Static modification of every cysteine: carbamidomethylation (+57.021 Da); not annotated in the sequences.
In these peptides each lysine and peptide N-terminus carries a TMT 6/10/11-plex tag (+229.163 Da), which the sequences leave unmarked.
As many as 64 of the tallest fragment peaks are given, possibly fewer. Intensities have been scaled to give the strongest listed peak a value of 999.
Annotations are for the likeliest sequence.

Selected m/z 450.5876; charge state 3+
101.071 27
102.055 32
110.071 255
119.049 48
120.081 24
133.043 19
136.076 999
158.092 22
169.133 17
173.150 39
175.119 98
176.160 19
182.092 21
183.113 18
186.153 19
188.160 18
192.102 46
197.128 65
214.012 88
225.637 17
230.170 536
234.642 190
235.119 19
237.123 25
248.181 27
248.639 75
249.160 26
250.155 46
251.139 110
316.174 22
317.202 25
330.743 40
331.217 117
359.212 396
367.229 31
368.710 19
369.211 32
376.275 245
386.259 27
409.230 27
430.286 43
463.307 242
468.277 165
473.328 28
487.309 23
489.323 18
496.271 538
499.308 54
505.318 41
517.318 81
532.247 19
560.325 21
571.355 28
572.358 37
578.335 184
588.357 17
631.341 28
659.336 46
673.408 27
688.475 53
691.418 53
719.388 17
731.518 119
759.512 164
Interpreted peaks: {"y1": 376.28, "y2": 463.31, "y3": 578.34, "y4": 691.42, "b1": 359.21, "b2": 496.27, "b2++": 248.64, "b3": 659.34, "y3-H2O": 560.33, "y4-H2O": 673.41, "a1": 331.22, "a2": 468.28, "a3": 631.34, "imm E": 102.06, "imm H": 110.07, "imm Y": 136.08, "whole tag": 230.17}
Hits: {"EHYLDSK": "confident, 99%"}
Modifications: only the fixed ones
Calculated monoisotopic mass: 1348.7393 Da
Error: +1.3 ppm
Intensity explained: 66%
Bonds covered: 6 of 6
Source protein: Conserved oligomeric Golgi complex subunit 3 (COG3, Q96JB2)

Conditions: The specimen is from Homo sapiens. Protease: trypsin. Instrument | Q Exactive HF-X. Fragments with a clear isotope pattern were recalculated as singly charged ions.